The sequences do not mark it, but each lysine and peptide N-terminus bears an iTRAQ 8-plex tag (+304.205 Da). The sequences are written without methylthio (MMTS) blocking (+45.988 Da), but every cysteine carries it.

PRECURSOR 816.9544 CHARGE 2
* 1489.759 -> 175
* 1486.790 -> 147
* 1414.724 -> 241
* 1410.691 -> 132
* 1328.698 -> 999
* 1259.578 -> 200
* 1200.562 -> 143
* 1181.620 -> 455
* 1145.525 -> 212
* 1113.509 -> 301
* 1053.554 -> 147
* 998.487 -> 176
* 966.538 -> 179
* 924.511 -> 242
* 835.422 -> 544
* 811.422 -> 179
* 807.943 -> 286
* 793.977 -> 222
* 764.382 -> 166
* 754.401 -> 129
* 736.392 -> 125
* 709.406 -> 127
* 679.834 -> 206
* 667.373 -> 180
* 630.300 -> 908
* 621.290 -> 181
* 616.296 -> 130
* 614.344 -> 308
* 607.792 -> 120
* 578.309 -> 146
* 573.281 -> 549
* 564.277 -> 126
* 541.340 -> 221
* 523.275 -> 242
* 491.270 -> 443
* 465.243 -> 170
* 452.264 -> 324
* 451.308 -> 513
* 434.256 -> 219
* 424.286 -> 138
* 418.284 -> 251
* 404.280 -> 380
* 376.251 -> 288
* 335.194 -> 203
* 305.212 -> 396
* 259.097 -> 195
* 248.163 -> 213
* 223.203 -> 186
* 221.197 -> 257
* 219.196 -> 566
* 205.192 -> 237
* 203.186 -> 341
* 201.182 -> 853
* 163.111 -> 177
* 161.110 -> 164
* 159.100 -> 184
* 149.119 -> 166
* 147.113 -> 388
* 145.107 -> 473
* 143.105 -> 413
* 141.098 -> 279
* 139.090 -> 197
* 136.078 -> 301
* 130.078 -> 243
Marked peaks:
y3 +EEK: 709.406
y6 +SGI: 966.538
y8 +SQ: 1181.620
b3 +FSQ: 667.373
b4 +S: 754.401
b5 +G: 811.422
b6 +I: 924.511
b7 +E: 1053.554
b4-H2O: 736.392
a1: 424.286
precursor-H2O++: 807.943
intact tag: 305.212
Interpretation: FSQSGIEEK
Estimated probability: 0.90
Competing matches: none close
Formula: C58[13C]14H117N17[15N]2O23
Calculated monoisotopic mass: 1631.8980 Da
Precursor error: -2.3 ppm
Neutral mass: 1631.894 Da
Stretches of unproven order: S2-Q3, E8-K9

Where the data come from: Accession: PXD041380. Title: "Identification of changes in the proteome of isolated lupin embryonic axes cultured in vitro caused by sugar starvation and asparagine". The study's record names Lupinus albus and Lupinus mutabilis. Sample details: material: embryonic axes; time: 96 h in vitro culture; medium: Heller medium. Protein cleavage by trypsin. Acquired on Q Exactive.